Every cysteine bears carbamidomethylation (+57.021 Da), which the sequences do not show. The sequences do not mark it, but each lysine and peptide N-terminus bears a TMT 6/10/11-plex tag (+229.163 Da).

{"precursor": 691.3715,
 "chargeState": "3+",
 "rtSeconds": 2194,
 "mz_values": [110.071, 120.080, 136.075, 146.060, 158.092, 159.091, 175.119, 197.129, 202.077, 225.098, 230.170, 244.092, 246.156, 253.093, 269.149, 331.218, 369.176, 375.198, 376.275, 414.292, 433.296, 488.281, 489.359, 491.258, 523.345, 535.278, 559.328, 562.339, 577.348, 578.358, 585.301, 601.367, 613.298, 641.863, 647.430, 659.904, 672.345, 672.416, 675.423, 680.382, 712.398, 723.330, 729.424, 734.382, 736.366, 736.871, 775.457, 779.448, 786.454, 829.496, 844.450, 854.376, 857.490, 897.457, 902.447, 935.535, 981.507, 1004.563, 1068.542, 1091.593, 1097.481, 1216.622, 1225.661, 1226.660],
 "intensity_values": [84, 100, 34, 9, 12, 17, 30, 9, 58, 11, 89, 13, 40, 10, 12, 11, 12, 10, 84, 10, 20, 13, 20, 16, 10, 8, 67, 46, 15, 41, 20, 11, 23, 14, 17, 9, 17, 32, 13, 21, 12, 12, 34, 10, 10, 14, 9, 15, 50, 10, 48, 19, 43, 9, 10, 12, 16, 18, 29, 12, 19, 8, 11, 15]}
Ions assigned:
| m/z | ion |
|---|---|
| 175.119 | y1+ |
| 246.156 | y2+ |
| 375.198 | y3+ |
| 488.281 | y4+ |
| 601.367 | y5+ |
| 729.424 | y6+ |
| 844.450 | y7+ |
| 981.507 | y8+ |
| 491.258 | y8++ |
| 1068.542 | y9+ |
| 331.218 | b1+ |
| 559.328 | b3+ |
| 672.416 | b4+ |
| 786.454 | b5+ |
| 857.490 | b6+ |
| 1004.563 | b7+ |
| 1091.593 | b8+ |
| 672.345 | b10++ |
| 736.366 | b11++ |
| 158.092 | y1-NH3+ |
| 712.398 | y6-NH3+ |
| 829.496 | a6+ |
| 225.098 | int(SH) |
| 244.092 | int(DQ) |
| 253.093 | int(HD) |
| 110.071 | immonium H |
| 120.080 | immonium F |
| 230.170 | whole tag |
| 736.871 | b11++ 13C |
Potential peptides:
- TLDLNAFSHDQILEAR - 99%
PTMs: only the fixed ones
Chemical formula: C88[13C]4H147N24[15N]O29
Calculated monoisotopic mass: 2071.0901 Da
Precursor mass error: +1.2 ppm
Explained intensity: 56%
Cleavages seen: 14 of 15
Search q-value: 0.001
From protein: Protein BatD (EU348_03840, A0A411DIY3)
Protein positions: 375-390

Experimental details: Origin (species): Chryseobacterium sp. P567. Sample conditions: strain: WX1; material: cells; time: 24 h; medium: doxycycline degradation medium. Protein digestion was performed with trypsin. Acquisition details: instrument Orbitrap Exploris 480, fragmentation HCD.